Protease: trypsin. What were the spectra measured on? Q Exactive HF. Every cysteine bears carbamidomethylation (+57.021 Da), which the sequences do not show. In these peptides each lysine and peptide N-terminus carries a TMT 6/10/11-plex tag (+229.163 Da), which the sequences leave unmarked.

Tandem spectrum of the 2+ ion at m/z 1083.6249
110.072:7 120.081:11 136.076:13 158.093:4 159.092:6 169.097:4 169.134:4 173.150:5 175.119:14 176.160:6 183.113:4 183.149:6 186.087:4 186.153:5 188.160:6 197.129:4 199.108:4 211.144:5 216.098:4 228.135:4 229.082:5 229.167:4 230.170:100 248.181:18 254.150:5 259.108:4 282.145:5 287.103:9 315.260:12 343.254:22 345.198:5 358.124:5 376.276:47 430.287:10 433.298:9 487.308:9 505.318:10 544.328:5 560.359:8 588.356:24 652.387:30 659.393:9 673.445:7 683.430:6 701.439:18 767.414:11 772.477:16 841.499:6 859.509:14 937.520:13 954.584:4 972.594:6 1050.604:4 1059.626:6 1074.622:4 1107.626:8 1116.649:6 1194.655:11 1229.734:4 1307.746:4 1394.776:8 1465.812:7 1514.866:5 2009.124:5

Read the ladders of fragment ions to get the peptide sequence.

Precursor m/z = 1083.6249, charge = 2+, neutral mass = 2165.235 Da.

y ions: C-terminus first, starting mass water plus a proton (19.018):
y1 376.276: +357.258 = K(+229.16)
y2 505.318: +129.042 = E
y3 652.387: +147.069 = F
y4 767.414: +115.027 = D
y6 937.520: +170.106 = a mass that would fit A + V, or G + L/I
y7 1050.604: +113.084 = L/I
y8 1107.626: +57.022 = G
y9 1194.655: +87.029 = S
y10 1307.746: +113.091 = L/I
y11 1394.776: +87.030 = S
y12 1465.812: +71.036 = A
Last y ion to whole peptide (MH+): 700.43 = residues left unassigned

b series, N-terminal end first, starting from the mass of a proton (1.007):
b1 343.254: +342.247 = L/I with the terminal +229.16
b2 430.287: +87.033 = S
b3 487.308: +57.021 = G
b4 588.356: +101.048 = T
b5 701.439: +113.083 = L/I
b6 772.477: +71.038 = A
b7 859.509: +87.032 = S
b8 972.594: +113.085 = L/I
b9 1059.626: +87.032 = S
b10 1116.649: +57.023 = G
b11 1229.734: +113.085 = L/I
b? 1514.866: +285.132 = a mass that would fit E + R, or V + W
Final b -> MH+ less water: 633.37 = residues left unassigned

Reading, N- to C-terminus: LSGTLASLSGL{170.106}DFEK (unresolved stretches are given as masses). Read L as L or I.

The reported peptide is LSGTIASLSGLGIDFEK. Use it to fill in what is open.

- GI: calculated 170.106, observed 170.106
The whole peptide comes to 2165.235 Da, against 2165.235 measured.

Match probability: 99%
Peak identities:
mz,ion
120.081,imm. F
228.135,internal GLG
230.170,whole tag
315.260,a(1)
343.254,b(1)
376.276,y(1)
430.287,b(2)
487.308,b(3)
505.318,y(2)
560.359,a(4)
588.356,b(4)
652.387,y(3)
673.445,a(5)
683.430,b(5)-H2O
701.439,b(5)
767.414,y(4)
772.477,b(6)
841.499,b(7)-H2O
859.509,b(7)
937.520,y(6)
954.584,b(8)-H2O
972.594,b(8)
1050.604,y(7)
1059.626,b(9)
1074.622,precursor-H2O^2
1107.626,y(8)
1116.649,b(10)
1194.655,y(9)
1229.734,b(11)
1307.746,y(10)
1394.776,y(11)
1465.812,y(12)
1514.866,b(14)